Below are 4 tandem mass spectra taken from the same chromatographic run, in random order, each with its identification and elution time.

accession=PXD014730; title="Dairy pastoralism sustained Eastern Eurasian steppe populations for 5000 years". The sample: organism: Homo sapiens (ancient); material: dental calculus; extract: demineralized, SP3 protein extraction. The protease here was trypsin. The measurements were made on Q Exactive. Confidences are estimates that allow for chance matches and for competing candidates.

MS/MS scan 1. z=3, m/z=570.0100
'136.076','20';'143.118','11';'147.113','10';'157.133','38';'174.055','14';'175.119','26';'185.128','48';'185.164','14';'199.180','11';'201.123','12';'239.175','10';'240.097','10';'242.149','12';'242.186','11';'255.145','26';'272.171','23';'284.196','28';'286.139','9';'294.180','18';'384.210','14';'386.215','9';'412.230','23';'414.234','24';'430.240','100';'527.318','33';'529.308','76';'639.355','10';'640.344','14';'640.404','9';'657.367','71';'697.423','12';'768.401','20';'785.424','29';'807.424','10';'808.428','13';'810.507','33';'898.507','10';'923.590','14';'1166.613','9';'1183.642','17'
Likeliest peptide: IAVLKDGLLQQVGTPR
Confidence: almost certain
Also possible: none in contention
Fragment annotation:
ion	m/z
a2	157.133
y1	175.119
b2	185.128
LQ internal	242.149
LK internal	242.186
y2-17	255.145
y2	272.171
b3	284.196
DGL internal	286.139
y7-18^2+	384.210
y4-18	412.230
LKDG internal	414.234
y4	430.240
y5	529.308
y6-18	639.355
y6-17	640.344
b6	640.404
y6	657.367
b7	697.423
y7-17	768.401
y7	785.424
b8	810.507
y8	898.507
b9	923.590
y11-17	1166.613
y11	1183.642
RT (min): 63.5

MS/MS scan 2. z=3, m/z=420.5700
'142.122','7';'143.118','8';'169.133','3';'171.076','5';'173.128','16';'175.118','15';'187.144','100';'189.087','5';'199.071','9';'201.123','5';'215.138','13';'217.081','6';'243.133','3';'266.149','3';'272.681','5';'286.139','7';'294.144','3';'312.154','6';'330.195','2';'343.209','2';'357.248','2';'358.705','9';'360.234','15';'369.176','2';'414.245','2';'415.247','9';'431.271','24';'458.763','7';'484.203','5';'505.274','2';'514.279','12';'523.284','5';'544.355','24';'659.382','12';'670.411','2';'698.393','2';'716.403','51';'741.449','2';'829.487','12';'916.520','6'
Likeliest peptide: TIESLGDLAGKR
Confidence: almost certain
Also possible: none in contention
Fragment annotation:
ion	m/z
SL-28 internal	173.128
y1	175.118
a2	187.144
ES-28 internal	189.087
ES-18 internal	199.071
SL internal	201.123
b2	215.138
ES internal	217.081
IE internal	243.133
y5^2+	272.681
LGD internal	286.139
y6^2+	330.195
y3-17	343.209
y7^2+	358.705
y3	360.234
y4-17	414.245
y8^2+	415.247
y4	431.271
y9^2+	458.763
y10-18^2+	514.279
y10^2+	523.284
y5	544.355
y6	659.382
y7-18	698.393
y7	716.403
y8	829.487
y9	916.520
RT (min): 47.0

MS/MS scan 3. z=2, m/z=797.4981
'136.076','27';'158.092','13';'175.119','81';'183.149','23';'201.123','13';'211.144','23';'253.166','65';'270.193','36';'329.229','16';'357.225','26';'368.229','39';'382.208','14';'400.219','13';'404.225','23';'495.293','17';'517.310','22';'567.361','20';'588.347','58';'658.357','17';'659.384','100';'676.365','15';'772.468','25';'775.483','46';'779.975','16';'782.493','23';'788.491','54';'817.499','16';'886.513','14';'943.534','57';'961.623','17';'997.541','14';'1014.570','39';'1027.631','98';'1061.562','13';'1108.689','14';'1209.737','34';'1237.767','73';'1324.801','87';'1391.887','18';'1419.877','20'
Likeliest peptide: LRSPLPLLAFTPLR
Confidence: almost certain
Also possible: none in contention
Fragment annotation:
ion	m/z
y1-17	158.092
y1	175.119
PL-28 internal	183.149
PL internal	211.144
b2-17	253.166
b2	270.193
a3	329.229
b3	357.225
y3-17	368.229
b5	567.361
prec-18^2+	788.491
y7	817.499
b9	961.623
y9	1027.631
b10	1108.689
b11	1209.737
y11	1237.767
y12	1324.801
a13	1391.887
b13	1419.877
RT (min): 93.5

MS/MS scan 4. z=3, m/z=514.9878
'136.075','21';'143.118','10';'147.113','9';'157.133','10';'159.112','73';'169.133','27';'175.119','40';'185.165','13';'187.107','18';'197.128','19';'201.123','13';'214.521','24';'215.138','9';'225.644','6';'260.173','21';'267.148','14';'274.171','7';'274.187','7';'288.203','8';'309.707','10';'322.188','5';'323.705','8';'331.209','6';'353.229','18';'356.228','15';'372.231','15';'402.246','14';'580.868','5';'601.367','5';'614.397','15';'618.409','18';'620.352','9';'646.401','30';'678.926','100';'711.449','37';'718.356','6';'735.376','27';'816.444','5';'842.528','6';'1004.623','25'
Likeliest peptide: SVPVRPPVPVLAGVR
Confidence: almost certain
Also possible: none in contention
Fragment annotation:
ion	m/z
a2	159.112
VP-28 internal	169.133
y1	175.119
b2	187.107
VP internal	197.128
y2	274.187
y3	331.209
PVR internal	353.229
y7^2+	356.228
y4	402.246
y11^2+	580.868
y6	614.397
PVRPPV internal	646.401
y13^2+	678.926
y7	711.449
y10	1004.623
RT (min): 64.6